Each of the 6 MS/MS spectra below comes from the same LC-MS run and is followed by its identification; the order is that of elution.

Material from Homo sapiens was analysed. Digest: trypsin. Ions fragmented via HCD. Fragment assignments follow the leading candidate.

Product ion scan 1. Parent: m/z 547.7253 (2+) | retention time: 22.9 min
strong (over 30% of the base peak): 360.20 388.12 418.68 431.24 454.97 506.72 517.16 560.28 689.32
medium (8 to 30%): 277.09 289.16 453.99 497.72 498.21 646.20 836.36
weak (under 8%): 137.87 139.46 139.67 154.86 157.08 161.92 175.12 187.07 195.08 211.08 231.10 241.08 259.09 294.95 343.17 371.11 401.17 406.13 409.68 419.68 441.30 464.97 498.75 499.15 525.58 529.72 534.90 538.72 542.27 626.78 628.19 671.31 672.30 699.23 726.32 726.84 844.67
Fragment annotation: 175.12: y1 +R, 289.16: y2 +N, 360.20: y3 +A, 431.24: y4 +A, 560.28: y5 +E, 689.32: y6 +E, 836.36: y7 +M(+15.99), 418.68: y7 2+, 259.09: b2 +EE, 406.13: b3 +M(+15.99), 343.17: y3-NH3, 542.27: y5-H2O, 671.31: y6-H2O, 672.30: y6-NH3, 409.68: y7-H2O 2+, 241.08: b2-H2O, 388.12: b3-H2O, 517.16: b4-H2O, 646.20: b5-H2O, 231.10: a2, 538.72: p-H2O 2+, 277.09: int EM(+15.99)
Possible sequences:
1) EEM(+15.99)EEAANR (very strong)
Molecular formula: C41H67N13O20S
Calculated mass: 1093.4346 Da
Explained intensity: 69%
Bonds covered: 7 of 8
Precursor neutral mass: 1093.436 Da
Order not fixed by the main ion series: none

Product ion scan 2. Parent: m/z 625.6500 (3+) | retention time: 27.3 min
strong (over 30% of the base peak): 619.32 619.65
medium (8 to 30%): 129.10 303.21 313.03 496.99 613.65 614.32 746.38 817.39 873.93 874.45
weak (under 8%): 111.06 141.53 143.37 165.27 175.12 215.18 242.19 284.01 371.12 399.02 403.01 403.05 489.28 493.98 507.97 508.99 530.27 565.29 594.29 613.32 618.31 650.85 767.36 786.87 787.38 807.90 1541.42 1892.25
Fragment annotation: 175.12: y1 +R, 303.21: y2 +K, 489.28: y4 +AD, 746.38: y7 +GAE, 874.45: y8 +Q, 530.27: y10 2+ +GQ, 817.39: y15 2+, 873.93: y16 2+ +L, 242.19: b2 +KL, 565.29: b10 2+, 786.87: b15 2+, 619.65: p-H2O 3+, 787.38: b15 2+ isotope
Possible sequences:
1) KLTAC(+57.02)LQ(+0.98)GQQGAEADKR (strong)
2) KLTAC(+57.02)LQGQ(+0.98)QGAEADKR (very weak)
Same sequence; the site is what is uncertain.
Molecular formula: C76H131N25O28S
Calculated mass: 1873.9316 Da
Explained intensity: 53%
Bonds covered: 8 of 16
Precursor neutral mass: 1873.928 Da
Order not fixed by the main ion series: T3-Q7, G8-Q9, G11-E13, A14-D15

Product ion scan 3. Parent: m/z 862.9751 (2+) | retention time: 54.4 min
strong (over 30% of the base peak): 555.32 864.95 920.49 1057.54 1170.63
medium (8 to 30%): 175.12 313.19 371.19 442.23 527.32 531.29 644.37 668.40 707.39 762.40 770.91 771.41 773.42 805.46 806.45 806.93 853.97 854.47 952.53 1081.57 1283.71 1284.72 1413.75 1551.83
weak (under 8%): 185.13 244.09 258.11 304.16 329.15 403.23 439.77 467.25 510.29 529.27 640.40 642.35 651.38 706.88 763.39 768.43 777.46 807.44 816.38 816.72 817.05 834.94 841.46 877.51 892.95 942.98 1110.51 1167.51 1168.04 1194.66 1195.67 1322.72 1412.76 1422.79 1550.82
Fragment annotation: 175.12: y1 +R, 304.16: y2 +E, 403.23: y3 +V, 531.29: y4 +Q, 644.37: y5 +L, 773.42: y6 +E, 920.49: y7 +F, 1057.54: y8 +H, 529.27: y8 2+, 1170.63: y9 +I, 1283.71: y10 +L, 642.35: y10 2+, 1412.76: y11 +E, 706.88: y11 2+, 770.91: y12 2+ +Q, 185.13: b2 +LA, 313.19: b3 +Q, 442.23: b4 +E, 555.32: b5 +L, 668.40: b6 +I, 805.46: b7 +H, 952.53: b8 +F, 1081.57: b9 +E, 1194.66: b10 +L, 1322.72: b11 +Q, 1550.82: b13 +VE, 762.40: y12-NH3 2+, 651.38: b6-NH3, 527.32: a5, 777.46: a7, 853.97: p-H2O 2+, 258.11: int QE, 329.15: int AQE, 371.19: int QEL, 707.39: y11 2+ isotope, 771.41: y12 2+ isotope, 1195.67: b10 isotope, 1284.72: y10 isotope, 1551.83: b13 isotope
Possible sequences:
1) LAQELIHFELQVER (very strong)
Molecular formula: C78H125N21O23
Calculated mass: 1723.9257 Da
Explained intensity: 71%
Bonds covered: 12 of 13
Precursor neutral mass: 1723.936 Da
Order not fixed by the main ion series: L1-A2

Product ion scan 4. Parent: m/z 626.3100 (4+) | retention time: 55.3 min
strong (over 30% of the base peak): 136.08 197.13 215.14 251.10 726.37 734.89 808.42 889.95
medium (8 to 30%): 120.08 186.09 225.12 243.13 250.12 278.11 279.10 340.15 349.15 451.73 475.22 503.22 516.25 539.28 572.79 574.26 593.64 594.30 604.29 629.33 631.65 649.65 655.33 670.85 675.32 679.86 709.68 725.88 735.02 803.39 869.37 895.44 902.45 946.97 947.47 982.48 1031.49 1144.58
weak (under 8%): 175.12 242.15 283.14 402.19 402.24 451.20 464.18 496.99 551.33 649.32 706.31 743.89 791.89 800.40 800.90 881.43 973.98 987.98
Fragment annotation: 175.12: y1 +R, 604.29: y4 +EYH, 675.32: y5 +A, 803.39: y6 +Q, 402.19: y6 2+, 902.45: y7 +V, 451.73: y7 2+, 1031.49: y8 +E, 516.25: y8 2+, 1144.58: y9 +I, 572.79: y9 2+, 629.33: y10 2+ +L, 679.86: y11 2+ +T, 743.89: y12 2+ +Q, 243.13: b2 +EI, 706.31: b6, 869.37: b7 +Y, 670.85: y11-H2O 2+, 734.89: y12-H2O 2+, 808.42: y13-H2O 2+, 889.95: y14-H2O 2+, 946.97: y15-H2O 2+, 947.47: y15-NH3 2+, 982.48: y16-H2O 2+, 225.12: b2-H2O, 340.15: b3-H2O, 503.22: b4-H2O, 574.26: b5-H2O, 215.14: a2, 186.09: int AN, 250.12: int NY-CO, 251.10: int DY-CO, 278.11: int NY, 279.10: int DY, 349.15: int YAN, 464.18: int DYAN, 120.08: Imm-F, 136.08: Imm-Y
Possible sequences:
1) EIDYANYFQTLIEVQAEYHR (strong)
Molecular formula: C114H164N28O36
Calculated mass: 2501.1863 Da
Explained intensity: 71%
Bonds covered: 13 of 19
Precursor neutral mass: 2501.211 Da
Order not fixed by the main ion series: E1-I2, D3-N6, E17-H19

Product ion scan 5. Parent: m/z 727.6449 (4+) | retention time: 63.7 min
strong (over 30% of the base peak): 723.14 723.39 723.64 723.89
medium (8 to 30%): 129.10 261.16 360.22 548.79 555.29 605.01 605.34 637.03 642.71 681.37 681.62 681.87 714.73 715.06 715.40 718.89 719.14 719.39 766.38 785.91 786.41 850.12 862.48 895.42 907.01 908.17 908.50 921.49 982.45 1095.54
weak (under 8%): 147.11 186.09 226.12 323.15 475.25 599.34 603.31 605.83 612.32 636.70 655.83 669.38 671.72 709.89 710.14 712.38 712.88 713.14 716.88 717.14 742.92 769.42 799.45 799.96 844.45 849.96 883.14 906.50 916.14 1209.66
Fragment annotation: 147.11: y1 +K, 261.16: y2 +N, 360.22: y3 +V, 475.25: y4 +D, 603.31: y5 +Q, 766.38: y6 +Y, 895.42: y7 +E, 982.45: y8 +S, 1095.54: y9 +L, 612.32: y10 2+ +K, 655.83: y11 2+ +S, 712.38: y12 2+ +L, 785.91: y13 2+ +F, 849.96: y14 2+ +K, 906.50: y15 2+ +I, 862.48: y21 3+, 908.17: y22 3+ +H, 681.37: y22 4+, 709.89: y23 4+ +N, 186.09: b2 +AN, 323.15: b3 +H, 548.79: b9 2+, 669.38: b11 2+ +IK, 742.92: b12 2+ +F, 799.45: b13 2+ +L, 907.01: b15 2+ +SK, 605.01: b15 3+, 642.71: b16 3+ +L, 671.72: b17 3+ +S, 714.73: b18 3+ +E, 850.12: b21 3+ +YQD, 883.14: b22 3+ +V, 129.10: y1-H2O, 723.14: p-H2O 4+, 723.39: p-NH3 4+, 605.34: b15 3+ isotope, 681.62: y22 4+ isotope, 681.87: y22 4+ 2nd isotope, 710.14: y23 4+ isotope, 712.88: y12 2+ isotope, 723.64: p-NH3 4+ isotope, 723.89: p-NH3 4+ 2nd isotope, 786.41: y13 2+ isotope, 799.96: b13 2+ isotope, 908.50: y22 3+ isotope
Possible sequences:
1) ANHNNIRYLIKFLSKLSEYQDVNK (very strong)
Molecular formula: C131H207N37O38
Calculated mass: 2906.5403 Da
Explained intensity: 80%
Bonds covered: 18 of 23
Precursor neutral mass: 2906.550 Da
Order not fixed by the main ion series: N4-L9

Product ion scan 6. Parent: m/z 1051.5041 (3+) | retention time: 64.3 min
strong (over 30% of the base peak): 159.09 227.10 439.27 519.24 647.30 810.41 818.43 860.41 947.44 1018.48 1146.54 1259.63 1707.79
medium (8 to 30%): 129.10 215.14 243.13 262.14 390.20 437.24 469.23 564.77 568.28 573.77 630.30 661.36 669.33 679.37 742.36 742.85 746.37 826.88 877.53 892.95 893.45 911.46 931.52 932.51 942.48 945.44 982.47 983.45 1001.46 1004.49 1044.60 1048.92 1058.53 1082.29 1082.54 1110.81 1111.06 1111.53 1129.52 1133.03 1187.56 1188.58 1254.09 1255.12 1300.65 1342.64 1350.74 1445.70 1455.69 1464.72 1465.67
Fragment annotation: 262.14: y2 +DK, 390.20: y3 +Q, 519.24: y4 +E, 647.30: y5 +Q, 746.37: y6 +V, 860.41: y7 +N, 947.44: y8 +S, 1018.48: y9 +A, 1146.54: y10 +Q, 573.77: y10 2+, 1259.63: y11 +I, 1445.70: y12 +W, 1342.64: y22 2+, 1455.69: y24 2+ +PE, 243.13: b2 +EL, 469.23: b4 +PE, 679.37: b6 +PL, 810.41: b7 +M, 911.46: b8 +T, 1058.53: b9 +F, 1187.56: b10 +E, 1300.65: b11 +L, 1707.79: b14 +YDE, 129.10: y1-H2O, 1001.46: y9-NH3, 1129.52: y10-NH3, 564.77: y10-H2O 2+, 661.36: b6-H2O, 893.45: b8-H2O, 215.14: a2, 227.10: int PE, 437.24: int LPEP, 568.28: int PEPLM, 669.33: int PEPLMT, 159.09: Imm-W
Possible sequences:
1) ELPEPLMTFELYDEWIQASNVQEQDK (very strong)
Molecular formula: C141H210N32O48S
Calculated mass: 3151.4696 Da
Explained intensity: 70%
Bonds covered: 19 of 25
Precursor neutral mass: 3151.490 Da
Order not fixed by the main ion series: E1-L2, P3-E4, P5-L6, Y12-E14, D25-K26